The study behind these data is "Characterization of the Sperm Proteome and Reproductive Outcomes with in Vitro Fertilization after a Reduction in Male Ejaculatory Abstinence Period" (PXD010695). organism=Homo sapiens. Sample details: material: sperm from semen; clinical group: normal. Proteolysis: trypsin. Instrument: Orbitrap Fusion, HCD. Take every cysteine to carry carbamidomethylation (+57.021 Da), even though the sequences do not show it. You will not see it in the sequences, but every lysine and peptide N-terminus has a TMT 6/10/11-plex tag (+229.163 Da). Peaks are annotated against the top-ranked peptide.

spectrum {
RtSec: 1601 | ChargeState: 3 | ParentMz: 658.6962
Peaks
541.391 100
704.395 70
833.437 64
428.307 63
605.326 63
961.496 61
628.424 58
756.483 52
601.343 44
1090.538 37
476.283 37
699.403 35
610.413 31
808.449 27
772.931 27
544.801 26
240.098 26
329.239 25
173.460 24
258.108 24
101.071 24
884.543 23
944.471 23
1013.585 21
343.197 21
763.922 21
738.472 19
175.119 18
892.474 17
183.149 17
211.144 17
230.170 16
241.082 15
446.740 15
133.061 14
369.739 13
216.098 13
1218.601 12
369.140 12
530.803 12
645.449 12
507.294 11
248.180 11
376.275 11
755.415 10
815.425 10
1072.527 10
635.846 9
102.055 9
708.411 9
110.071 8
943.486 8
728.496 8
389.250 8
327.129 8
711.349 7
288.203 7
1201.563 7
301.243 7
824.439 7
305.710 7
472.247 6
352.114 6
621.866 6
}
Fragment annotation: 101.071 is immonium Q, 102.055 is immonium E, 175.119 is y(1), 216.098 is internal SQ, 230.170 is tag ion, 240.098 is internal QE-H2O, 258.108 is internal QE, 288.203 is y(2), 301.243 is a(1), 329.239 is b(1), 389.250 is y(3), 428.307 is b(2), 472.247 is y(8)-H2O++, 476.283 is y(4), 541.391 is b(3), 605.326 is y(5), 610.413 is b(4)-H2O, 628.424 is b(4), 704.395 is y(6), 738.472 is b(5)-H2O, 756.483 is b(5), 815.425 is y(7)-H2O, 833.437 is y(7), 884.543 is b(6), 943.486 is y(8)-H2O, 944.471 is y(8)-NH3, 961.496 is y(8), 1013.585 is b(7), 1072.527 is y(9)-H2O, 1090.538 is y(9), 1201.563 is y(10)-NH3, 1218.601 is y(10)
Leading candidate: VVLSQQEQEVESTLR 99%
Elemental formula: C81[13C]4H145N22[15N]O30
Bonds covered: 14 of 14
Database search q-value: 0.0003